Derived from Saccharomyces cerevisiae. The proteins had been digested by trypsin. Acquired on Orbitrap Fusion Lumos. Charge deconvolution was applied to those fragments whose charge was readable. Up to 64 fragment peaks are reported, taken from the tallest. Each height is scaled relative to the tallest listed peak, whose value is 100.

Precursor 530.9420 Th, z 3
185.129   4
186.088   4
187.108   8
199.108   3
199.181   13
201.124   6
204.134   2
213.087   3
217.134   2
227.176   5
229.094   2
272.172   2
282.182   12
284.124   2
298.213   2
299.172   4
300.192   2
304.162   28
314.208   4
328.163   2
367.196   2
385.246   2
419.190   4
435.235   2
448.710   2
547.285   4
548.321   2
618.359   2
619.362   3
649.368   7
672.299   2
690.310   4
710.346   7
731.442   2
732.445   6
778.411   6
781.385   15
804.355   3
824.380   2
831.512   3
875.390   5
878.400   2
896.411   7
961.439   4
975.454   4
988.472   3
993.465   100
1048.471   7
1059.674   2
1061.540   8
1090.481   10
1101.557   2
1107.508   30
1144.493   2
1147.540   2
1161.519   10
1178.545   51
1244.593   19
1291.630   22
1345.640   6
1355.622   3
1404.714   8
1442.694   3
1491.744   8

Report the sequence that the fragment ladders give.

The precursor m/z of 530.9420 at charge 3+ translates to a neutral mass of 1589.804 Da.

y series from the C-terminal end, starting value H2O + H+ (19.018):
y2 304.162: +285.144 = a gap that fits E + R, or V + W (order open)
y3 419.190: +115.028 = D
y4 547.285: +128.095 = K
y5 710.346: +163.061 = Y
y6 781.385: +71.039 = A
y7 896.411: +115.026 = D
y8 993.465: +97.054 = P
y9 1107.508: +114.043 = N
y10 1178.545: +71.037 = A
y11 1291.630: +113.085 = L/I
y12 1404.714: +113.084 = L/I
y13 1491.744: +87.030 = S
From the last y ion up to MH+: 99.07 = V

From the N-terminus, the b series, with one proton (1.007) as its origin:
b2 187.108: +186.101 = a gap that fits S + V (order open)
b3 300.192: +113.084 = L/I

That gives VSLLANPDAYKD(285.144 Da); these steps do not settle the rest. Any L could be I.

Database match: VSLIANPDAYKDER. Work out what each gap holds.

ER weighs 285.144, for the gap of 285.144.
Whole peptide: calculated 1589.805 Da, measured 1589.804.

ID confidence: firm
Interpreted peaks:
304.16  y2
419.19  y3
547.29  y4
710.35  y5
781.39  y6
896.41  y7
448.71  y7²⁺
993.47  y8
1107.51  y9
1178.55  y10
1291.63  y11
1404.71  y12
1491.74  y13
187.11  b2
300.19  b3
878.40  y7-H2O
975.45  y8-H2O
1090.48  y9-NH3
1161.52  y10-NH3
282.18  b3-H2O
185.13  IA internal
186.09  AN internal
199.18  LI-CO internal
201.12  SL internal
213.09  PD internal
227.18  LI internal
284.12  PDA internal
298.21  LIA internal
299.17  IAN internal
314.21  SLI internal
385.25  SLIA internal
690.31  PDAYKD internal